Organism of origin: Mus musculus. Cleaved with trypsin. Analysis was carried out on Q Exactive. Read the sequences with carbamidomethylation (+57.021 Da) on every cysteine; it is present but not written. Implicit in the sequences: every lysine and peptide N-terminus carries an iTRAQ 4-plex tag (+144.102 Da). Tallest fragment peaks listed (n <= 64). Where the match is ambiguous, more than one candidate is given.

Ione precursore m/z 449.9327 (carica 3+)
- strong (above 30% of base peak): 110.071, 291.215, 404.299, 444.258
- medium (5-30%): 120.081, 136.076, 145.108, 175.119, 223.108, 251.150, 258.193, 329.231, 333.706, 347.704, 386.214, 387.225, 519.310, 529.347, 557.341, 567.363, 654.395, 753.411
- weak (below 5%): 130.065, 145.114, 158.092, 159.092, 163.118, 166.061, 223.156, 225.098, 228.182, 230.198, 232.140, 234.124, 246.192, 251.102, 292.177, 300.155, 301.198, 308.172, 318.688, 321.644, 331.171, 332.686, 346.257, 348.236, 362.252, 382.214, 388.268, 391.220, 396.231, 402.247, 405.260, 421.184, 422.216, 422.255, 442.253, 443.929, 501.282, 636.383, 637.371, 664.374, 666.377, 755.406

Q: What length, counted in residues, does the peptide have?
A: The peptide is 9 residues long.

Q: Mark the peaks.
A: immonium H 110.071 | immonium Y 136.076 | intact tag 145.108 | int(SY-CO) 223.108 | int(LH-CO) 223.156 | int(HS) 225.098 | a1 230.198 | int(SY) 251.102 | int(LH) 251.150 | b1 258.193 | y1 291.215 | int(ADL) 300.155 | b2 329.231 | b5++ 347.704 | b6-H2O++ 382.214 | y5-H2O++ 387.225 | b6++ 391.220 | y5++ 396.231 | y2 404.299 | precursor-H2O+++ 443.929 | b3 444.258 | y7-H2O++ 501.282 | a4 529.347 | b4 557.341 | y3 567.363 | y4-H2O 636.383 | y4-NH3 637.371 | y4 654.395

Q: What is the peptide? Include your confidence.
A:
* LADLHSYLK	near certain

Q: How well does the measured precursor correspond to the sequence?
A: The mass error is -2.9 ppm, as the calculated m/z is 449.9340.

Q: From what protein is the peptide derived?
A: Dynein axonemal heavy chain 2 (Dnah2, P0C6F1), residues 1082 to 1090.

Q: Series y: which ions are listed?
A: y1, y2, y3, y4 and y5.